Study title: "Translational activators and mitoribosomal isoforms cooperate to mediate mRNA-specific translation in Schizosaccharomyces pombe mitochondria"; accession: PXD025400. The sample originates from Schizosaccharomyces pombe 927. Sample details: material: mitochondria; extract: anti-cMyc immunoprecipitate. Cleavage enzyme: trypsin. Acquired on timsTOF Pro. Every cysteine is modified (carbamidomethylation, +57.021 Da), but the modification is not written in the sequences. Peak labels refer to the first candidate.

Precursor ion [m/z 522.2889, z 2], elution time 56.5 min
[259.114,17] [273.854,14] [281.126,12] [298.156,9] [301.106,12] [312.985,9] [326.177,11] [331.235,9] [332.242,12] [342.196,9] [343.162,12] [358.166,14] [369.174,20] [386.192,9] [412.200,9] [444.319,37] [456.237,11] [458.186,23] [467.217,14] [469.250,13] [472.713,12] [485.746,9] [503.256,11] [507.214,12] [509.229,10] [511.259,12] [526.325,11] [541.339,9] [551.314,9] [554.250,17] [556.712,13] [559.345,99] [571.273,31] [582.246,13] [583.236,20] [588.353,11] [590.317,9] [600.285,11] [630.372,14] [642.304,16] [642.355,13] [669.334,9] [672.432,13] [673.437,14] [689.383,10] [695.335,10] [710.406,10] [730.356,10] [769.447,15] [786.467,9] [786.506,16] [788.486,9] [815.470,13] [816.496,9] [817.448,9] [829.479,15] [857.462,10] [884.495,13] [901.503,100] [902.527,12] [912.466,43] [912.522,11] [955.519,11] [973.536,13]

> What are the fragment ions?
331.235: y(3) +IAK
444.319: y(4) +L
559.345: y(5) +D
672.432: y(6) +I
786.467: y(7) +N
901.503: y(8) +D
541.339: y(5)-H2O
769.447: y(7)-NH3
955.519: y(9)-NH3
582.246: b(6)-H2O
583.236: b(6)-NH3
695.335: b(7)-H2O
343.162: int DNI
458.186: int DNID

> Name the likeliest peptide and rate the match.
AADNIDLIAK
Estimated probability: 99%

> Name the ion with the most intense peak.
m/z 901.503 corresponds to y(8), i.e. the last 8 residues (DNIDLIAK), charge 1+.

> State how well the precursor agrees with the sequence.
With a calculated m/z of 522.2902, the error comes to -2.5 ppm.